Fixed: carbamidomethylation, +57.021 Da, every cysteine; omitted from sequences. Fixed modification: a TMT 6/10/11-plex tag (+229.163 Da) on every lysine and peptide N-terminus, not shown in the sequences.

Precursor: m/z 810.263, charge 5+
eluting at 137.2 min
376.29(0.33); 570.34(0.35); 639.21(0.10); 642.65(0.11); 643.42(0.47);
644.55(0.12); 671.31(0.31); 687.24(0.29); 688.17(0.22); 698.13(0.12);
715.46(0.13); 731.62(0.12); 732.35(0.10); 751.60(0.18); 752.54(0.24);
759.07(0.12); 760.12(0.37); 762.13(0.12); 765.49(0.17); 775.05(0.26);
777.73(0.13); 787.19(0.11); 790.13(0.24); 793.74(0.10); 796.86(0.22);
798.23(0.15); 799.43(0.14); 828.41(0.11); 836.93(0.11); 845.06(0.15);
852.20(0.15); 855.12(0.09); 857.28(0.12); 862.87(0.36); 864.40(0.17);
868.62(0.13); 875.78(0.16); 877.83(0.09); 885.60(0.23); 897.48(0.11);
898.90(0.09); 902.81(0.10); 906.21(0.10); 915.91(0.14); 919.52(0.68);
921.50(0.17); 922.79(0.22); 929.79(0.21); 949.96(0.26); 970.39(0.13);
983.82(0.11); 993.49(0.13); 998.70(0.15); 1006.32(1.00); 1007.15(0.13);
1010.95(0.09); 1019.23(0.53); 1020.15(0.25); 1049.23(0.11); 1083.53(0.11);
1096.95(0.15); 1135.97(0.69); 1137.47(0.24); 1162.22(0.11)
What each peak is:
- y(1) +K, 376.29
- y(4) +PGI, 643.42
- y(18)^2, 1019.23
- b(18)^2, 1006.32
- y(4) M+1, 644.55
Match: GSLGATGEIKGPTVGGGLPGIGVQGLEGNLQMPGIK, highly likely
Chemical formula: C170[13C]12H307N44[15N]3O53S
Calculated mass: 4046.2807 Da
Intensity explained: 19%
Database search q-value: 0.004
From protein: Neuroblast differentiation-associated protein AHNAK (AHNAK, Q09666)
Residues: 5463-5498
Precursor neutral mass: 4046.279 Da
Residues the ladder does not order: G1-L18, P19-M32, P33-I35

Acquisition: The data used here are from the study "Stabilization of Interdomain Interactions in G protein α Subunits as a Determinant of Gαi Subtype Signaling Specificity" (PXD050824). Organism of origin: Homo sapiens. The digesting enzyme was trypsin. Acquisition details: instrument Orbitrap Fusion, fragmentation CID. MS2 resolution: low (0.5 m/z tolerance).